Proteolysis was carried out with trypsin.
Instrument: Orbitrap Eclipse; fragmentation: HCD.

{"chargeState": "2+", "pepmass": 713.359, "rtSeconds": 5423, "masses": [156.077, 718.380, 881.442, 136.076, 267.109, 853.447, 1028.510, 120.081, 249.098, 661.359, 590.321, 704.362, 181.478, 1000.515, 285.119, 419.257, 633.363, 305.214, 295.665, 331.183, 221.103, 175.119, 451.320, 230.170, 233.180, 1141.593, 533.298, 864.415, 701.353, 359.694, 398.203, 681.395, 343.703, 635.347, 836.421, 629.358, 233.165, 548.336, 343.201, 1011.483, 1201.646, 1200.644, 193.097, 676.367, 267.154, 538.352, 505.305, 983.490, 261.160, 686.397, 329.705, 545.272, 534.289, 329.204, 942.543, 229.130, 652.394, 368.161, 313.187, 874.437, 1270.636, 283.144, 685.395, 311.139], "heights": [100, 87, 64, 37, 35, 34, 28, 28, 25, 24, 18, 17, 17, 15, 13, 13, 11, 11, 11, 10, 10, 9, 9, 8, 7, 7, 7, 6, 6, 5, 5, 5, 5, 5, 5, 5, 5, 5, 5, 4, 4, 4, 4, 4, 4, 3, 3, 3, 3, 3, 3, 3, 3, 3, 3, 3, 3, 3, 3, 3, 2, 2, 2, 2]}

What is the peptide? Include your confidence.
(tmtpro)-NNGAGYFLEH (prob. 99%)

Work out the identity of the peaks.
immonium F = 120.081; immonium Y = 136.076; y1 = 156.077; int(FL-CO) = 233.165; int(FL) = 261.160; y2-H2O = 267.109; int(YF-CO) = 283.144; y2 = 285.119; whole tag = 305.214; int(YF) = 311.139; int(GYF) = 368.161; y3 = 398.203; b1 = 419.257; a2 = 505.305; b2 = 533.298; y4 = 545.272; b3 = 590.321; a4 = 633.363; b4 = 661.359; b5-NH3 = 701.353; b5 = 718.380; a6 = 853.447; b6-NH3 = 864.415; b6 = 881.442; a7 = 1000.515; b7-NH3 = 1011.483; b7 = 1028.510; b8 = 1141.593; b9 = 1270.636

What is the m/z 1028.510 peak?
m/z 1028.510 is identified as b7, representing the first 7 residues (NNGAGYF), charge 1+.

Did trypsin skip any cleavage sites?
No, none.

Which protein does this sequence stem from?
Cytochrome b-c1 complex subunit 1, mitochondrial (UQCRC1, P31930, Homo sapiens), residues 86 to 95; the same sequence is also encoded elsewhere (other genes: 1).